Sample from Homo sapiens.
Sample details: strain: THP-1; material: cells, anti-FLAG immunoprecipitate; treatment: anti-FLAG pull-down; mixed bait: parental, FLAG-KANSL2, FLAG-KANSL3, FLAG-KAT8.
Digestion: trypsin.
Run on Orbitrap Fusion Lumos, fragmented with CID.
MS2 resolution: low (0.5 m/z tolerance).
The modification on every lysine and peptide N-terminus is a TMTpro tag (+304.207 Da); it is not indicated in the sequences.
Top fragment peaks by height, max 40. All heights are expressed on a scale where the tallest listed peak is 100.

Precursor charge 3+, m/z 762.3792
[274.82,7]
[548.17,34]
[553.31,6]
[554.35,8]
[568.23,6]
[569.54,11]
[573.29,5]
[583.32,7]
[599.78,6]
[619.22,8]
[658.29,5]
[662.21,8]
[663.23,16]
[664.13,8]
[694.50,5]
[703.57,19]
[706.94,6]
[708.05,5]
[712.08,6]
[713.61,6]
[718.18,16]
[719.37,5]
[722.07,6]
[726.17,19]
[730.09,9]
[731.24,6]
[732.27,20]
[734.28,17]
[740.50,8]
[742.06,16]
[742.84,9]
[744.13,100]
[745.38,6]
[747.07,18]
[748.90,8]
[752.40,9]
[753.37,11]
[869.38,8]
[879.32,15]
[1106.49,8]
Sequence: C[Trioxidation]YLFGGLANDSEDPK 85%
Backbone bonds with an ion: 6 of 14 | Residues the ladder does not order: C1-Y2, F4-L7, A8-S11, P14-K15
Annotated peaks: y2++ = 274.82, y2 = 548.17, b2 = 619.22, y3 = 663.23, y3 isotope = 664.13, y11++ or b10++ = 703.57, b3 = 732.27, b11++ = 747.07, b13++ = 869.38, b4 or y5 = 879.32, b7 = 1106.49